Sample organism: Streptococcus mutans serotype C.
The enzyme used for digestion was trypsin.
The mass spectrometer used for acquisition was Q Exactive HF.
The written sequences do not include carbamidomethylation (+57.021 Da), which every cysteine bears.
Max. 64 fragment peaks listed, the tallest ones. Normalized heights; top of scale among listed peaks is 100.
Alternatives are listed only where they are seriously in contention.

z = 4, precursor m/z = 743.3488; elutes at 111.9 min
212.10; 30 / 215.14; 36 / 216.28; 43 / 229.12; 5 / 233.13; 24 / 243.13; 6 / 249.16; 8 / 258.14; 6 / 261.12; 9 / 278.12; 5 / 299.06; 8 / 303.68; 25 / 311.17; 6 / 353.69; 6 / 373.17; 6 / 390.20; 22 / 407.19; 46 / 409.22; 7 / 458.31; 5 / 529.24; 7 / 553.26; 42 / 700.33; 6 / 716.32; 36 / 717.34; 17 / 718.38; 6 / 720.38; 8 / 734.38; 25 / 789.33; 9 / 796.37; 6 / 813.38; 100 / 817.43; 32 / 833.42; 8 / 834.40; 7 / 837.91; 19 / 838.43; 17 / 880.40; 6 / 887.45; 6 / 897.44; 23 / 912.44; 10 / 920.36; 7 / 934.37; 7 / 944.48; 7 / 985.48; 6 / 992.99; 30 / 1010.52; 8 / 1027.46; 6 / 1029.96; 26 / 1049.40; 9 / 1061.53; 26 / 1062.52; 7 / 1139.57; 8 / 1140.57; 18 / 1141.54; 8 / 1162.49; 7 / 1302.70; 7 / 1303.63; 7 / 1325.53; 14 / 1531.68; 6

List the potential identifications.
TKLNNYYLEMMEHYLDVPYYNEK - 0.98

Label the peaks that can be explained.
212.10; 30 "unassigned" / 215.14; 36 "internal LE-28" / 216.28; 43 "unassigned" / 229.12; 5 "internal LD" / 233.13; 24 "internal PY-28" / 243.13; 6 "internal LE" / 249.16; 8 "unassigned" / 258.14; 6 "y2-18" / 261.12; 9 "internal PY" / 278.12; 5 "unassigned" / 299.06; 8 "unassigned" / 303.68; 25 "unassigned" / 311.17; 6 "unassigned" / 353.69; 6 "unassigned" / 373.17; 6 "y3-17" / 390.20; 22 "y3" / 407.19; 46 "y6(2+)" / 409.22; 7 "unassigned" / 458.31; 5 "unassigned" / 529.24; 7 "unassigned" / 553.26; 42 "y4" / 700.33; 6 "unassigned" / 716.32; 36 "y5" / 717.34; 17 "unassigned" / 718.38; 6 "unassigned" / 720.38; 8 "unassigned" / 734.38; 25 "b6" / 789.33; 9 "unassigned" / 796.37; 6 "unassigned" / 813.38; 100 "y6" / 817.43; 32 "unassigned" / 833.42; 8 "unassigned" / 834.40; 7 "unassigned" / 837.91; 19 "unassigned" / 838.43; 17 "unassigned" / 880.40; 6 "b7-17" / 887.45; 6 "unassigned" / 897.44; 23 "b7" / 912.44; 10 "y7" / 920.36; 7 "unassigned" / 934.37; 7 "unassigned" / 944.48; 7 "unassigned" / 985.48; 6 "unassigned" / 992.99; 30 "unassigned" / 1010.52; 8 "b8" / 1027.46; 6 "y8" / 1029.96; 26 "b16(2+)" / 1049.40; 9 "unassigned" / 1061.53; 26 "unassigned" / 1062.52; 7 "unassigned" / 1139.57; 8 "b9" / 1140.57; 18 "y9" / 1141.54; 8 "unassigned" / 1162.49; 7 "unassigned" / 1302.70; 7 "unassigned" / 1303.63; 7 "y10" / 1325.53; 14 "unassigned" / 1531.68; 6 "unassigned"